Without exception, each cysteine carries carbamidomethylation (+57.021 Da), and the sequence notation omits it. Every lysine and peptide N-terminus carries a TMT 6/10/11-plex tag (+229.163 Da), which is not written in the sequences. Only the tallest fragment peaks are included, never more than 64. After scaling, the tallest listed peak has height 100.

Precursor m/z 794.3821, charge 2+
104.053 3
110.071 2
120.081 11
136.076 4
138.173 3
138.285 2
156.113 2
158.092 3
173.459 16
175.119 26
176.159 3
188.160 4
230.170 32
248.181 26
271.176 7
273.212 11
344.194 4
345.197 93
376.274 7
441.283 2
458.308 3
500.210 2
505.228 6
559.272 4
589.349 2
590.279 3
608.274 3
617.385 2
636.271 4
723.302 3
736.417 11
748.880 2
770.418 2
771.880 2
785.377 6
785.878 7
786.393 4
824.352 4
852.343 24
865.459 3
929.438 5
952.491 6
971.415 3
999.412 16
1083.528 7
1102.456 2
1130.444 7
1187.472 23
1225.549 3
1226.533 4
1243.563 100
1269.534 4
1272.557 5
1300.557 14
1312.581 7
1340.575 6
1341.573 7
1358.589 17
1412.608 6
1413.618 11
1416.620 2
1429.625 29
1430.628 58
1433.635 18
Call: N[Deamidated]CMSEFMGLIR
How sure: 0.99
Mods: deamidation on N1; Mass error: +2.4 ppm; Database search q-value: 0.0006; Protein: Homogentisate 1,2-dioxygenase (HGD, Q93099); Order taken from the database: none
Annotated peaks: 1243.563 -> y10, 345.197 -> b1, 230.170 -> cleaved tag, 175.119 -> y1, 852.343 -> b5, 1187.472 -> b8, 999.412 -> b6, 1300.557 -> b9, 736.417 -> y6, 120.081 -> immonium F, 271.176 -> y2-NH3, 785.878 -> precursor-H2O²⁺+i, 1130.444 -> b7, 1083.528 -> y9, 505.228 -> b2, 952.491 -> y8, 785.377 -> precursor-H2O²⁺, 1272.557 -> a9, 824.352 -> a5, 636.271 -> b3, 1226.533 -> y10-NH3, 723.302 -> b4, 104.053 -> immonium M, 865.459 -> y7, 971.415 -> a6, 1225.549 -> y10-H2O, 158.092 -> y1-NH3, 458.308 -> y4, 608.274 -> a3, 589.349 -> y5, 1102.456 -> a7, 441.283 -> y4-NH3

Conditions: Species of origin: Homo sapiens. Sample conditions: material: sperm from semen; clinical group: normal. Proteolysis was carried out with trypsin. Spectra were acquired by HCD fragmentation; the instrument was Orbitrap Fusion.